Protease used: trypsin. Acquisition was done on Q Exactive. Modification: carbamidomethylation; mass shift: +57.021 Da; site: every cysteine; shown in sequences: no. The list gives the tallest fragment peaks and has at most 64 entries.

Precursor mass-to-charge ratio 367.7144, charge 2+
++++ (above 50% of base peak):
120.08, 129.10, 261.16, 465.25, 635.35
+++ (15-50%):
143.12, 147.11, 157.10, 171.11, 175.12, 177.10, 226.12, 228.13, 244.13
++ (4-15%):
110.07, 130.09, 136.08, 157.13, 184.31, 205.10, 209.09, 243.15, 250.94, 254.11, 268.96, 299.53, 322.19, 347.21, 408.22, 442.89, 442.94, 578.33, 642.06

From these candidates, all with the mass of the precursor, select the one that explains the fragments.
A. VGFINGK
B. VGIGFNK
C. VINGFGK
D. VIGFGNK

It is B, VGIGFNK.

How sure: firm
Marked peaks: 147.11 is y1, 261.16 is y2, 408.22 is y3, 465.25 is y4, 578.33 is y5, 635.35 is y6, 157.10 is b2, 130.09 is y1-NH3, 243.15 is y2-H2O, 244.13 is y2-NH3, 129.10 is a2, 143.12 is int(GI-CO), 171.11 is int(GI), 177.10 is int(GF-CO), 205.10 is int(GF), 228.13 is int(GIG), 120.08 is F immonium